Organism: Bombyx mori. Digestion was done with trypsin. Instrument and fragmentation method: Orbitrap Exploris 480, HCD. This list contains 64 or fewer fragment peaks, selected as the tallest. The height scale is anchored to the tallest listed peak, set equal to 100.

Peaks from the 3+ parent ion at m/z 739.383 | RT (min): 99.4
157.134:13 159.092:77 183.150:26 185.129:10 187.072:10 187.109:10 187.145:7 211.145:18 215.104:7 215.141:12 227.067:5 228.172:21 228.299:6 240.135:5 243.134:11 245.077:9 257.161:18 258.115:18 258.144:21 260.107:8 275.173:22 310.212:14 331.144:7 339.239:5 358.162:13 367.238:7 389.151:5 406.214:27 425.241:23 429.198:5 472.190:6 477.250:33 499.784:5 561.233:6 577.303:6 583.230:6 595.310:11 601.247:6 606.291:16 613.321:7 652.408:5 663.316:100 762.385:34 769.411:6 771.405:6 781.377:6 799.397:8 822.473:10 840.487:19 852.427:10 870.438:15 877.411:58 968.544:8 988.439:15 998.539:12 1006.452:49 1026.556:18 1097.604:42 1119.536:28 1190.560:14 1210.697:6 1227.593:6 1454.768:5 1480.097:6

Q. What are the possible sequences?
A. VKPIVDSTWALEDVGEAMQK, very high, 99%

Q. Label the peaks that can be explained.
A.
157.134: internal AL-CO
159.092: imm. W
185.129: internal AL
187.072: internal GE
187.109: internal VD-CO
211.145: b2-NH3
215.104: internal VD
215.141: internal LE-CO
227.067: internal ED-H2O
228.172: b2
243.134: internal LE
245.077: internal ED
257.161: y2-H2O
258.144: y2-NH3
260.107: internal MQ
275.173: y2
310.212: internal PIV
331.144: internal AMQ
339.239: internal KPI
358.162: internal LED
389.151: internal GEAM
406.214: y3
425.241: internal PIVD
429.198: internal ALED
477.250: y4
606.291: y5
613.321: internal PIVDST
652.408: b6
663.316: y6
762.385: y7
822.473: b8-H2O
840.487: b8
870.438: b16²⁺
877.411: y8
988.439: y9-H2O
1006.452: y9
1026.556: b9
1097.604: b10
1119.536: y10
1190.560: y11
1210.697: b11
1454.768: b13

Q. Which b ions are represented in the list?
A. b2, b6, b8, b9, b10, b11, b13 and b16.